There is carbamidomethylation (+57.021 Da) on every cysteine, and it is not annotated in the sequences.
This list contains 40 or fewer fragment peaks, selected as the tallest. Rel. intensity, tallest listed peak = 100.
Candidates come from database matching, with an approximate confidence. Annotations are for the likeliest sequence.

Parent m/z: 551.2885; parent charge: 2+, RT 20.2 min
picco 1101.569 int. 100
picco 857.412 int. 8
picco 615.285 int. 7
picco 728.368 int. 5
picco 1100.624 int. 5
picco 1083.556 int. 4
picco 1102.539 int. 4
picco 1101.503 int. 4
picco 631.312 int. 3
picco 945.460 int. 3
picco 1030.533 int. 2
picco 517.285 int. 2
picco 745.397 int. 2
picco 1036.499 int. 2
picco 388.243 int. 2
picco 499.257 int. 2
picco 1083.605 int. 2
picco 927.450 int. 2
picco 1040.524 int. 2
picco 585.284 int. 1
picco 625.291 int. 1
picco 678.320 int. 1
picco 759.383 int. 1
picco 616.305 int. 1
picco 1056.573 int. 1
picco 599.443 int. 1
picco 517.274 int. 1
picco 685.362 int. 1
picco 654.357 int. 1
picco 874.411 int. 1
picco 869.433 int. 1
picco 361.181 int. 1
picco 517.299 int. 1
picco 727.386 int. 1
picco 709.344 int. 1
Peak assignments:
y3: 388.24
y4: 517.29
y6: 745.40
y9: 1030.53
b6: 585.28
b9: 927.45
y5-NH3: 615.29
y6-H2O: 727.39
y6-NH3: 728.37
y7-NH3: 857.41
p: 1101.57
ID: AGVELDERGR [99%]
Chemical formula: C44H76N16O17
Calculated monoisotopic mass: 1100.5574 Da
Error: +4.5 ppm
Intensity explained: 74%
Protein's organism: Chryseobacterium nematophagum
Order not shown by the fragments: G2-E4, L5-D6, R8-G9

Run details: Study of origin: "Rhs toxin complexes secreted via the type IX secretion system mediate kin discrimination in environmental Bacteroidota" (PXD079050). Sample species: Chryseobacterium nematophagum. Conditions of this sample: material: culture supernatant (secreted proteins); time: overnight culture; extract: TCA precipitation. Proteins were cut into peptides with trypsin. Instrument: timsTOF HT.